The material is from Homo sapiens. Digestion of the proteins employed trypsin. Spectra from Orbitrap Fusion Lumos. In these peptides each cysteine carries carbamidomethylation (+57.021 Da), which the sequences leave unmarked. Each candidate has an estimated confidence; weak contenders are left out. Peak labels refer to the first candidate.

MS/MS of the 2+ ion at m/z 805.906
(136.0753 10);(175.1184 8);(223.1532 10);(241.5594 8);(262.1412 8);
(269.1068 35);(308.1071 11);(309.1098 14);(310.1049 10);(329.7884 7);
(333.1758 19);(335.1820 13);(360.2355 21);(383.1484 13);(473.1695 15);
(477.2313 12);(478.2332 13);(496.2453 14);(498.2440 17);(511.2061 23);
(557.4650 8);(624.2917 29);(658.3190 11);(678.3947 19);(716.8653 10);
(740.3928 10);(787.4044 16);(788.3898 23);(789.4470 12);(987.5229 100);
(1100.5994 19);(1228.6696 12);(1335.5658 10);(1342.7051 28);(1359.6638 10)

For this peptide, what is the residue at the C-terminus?
R = arginine.

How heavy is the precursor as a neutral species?
The expression (m/z − 1.00728) × 2 evaluates to 1609.797 Da.

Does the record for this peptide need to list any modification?
None to report.

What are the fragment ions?
175.1184 y1+ +R, 360.2355 y3+ +GK, 987.5229 y9+, 1100.5994 y10+ +I, 1228.6696 y11+ +Q, 1342.7051 y12+ +N, 740.3928 y13++ +H, 269.1068 b2+ +MH, 383.1484 b3+ +N, 511.2061 b4+ +Q, 624.2917 b5+ +I

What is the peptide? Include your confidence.
MHNQIPQVTSDGKR
Confidence: 0.99

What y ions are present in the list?
y1, y3, y9, y10, y11, y12 and y13.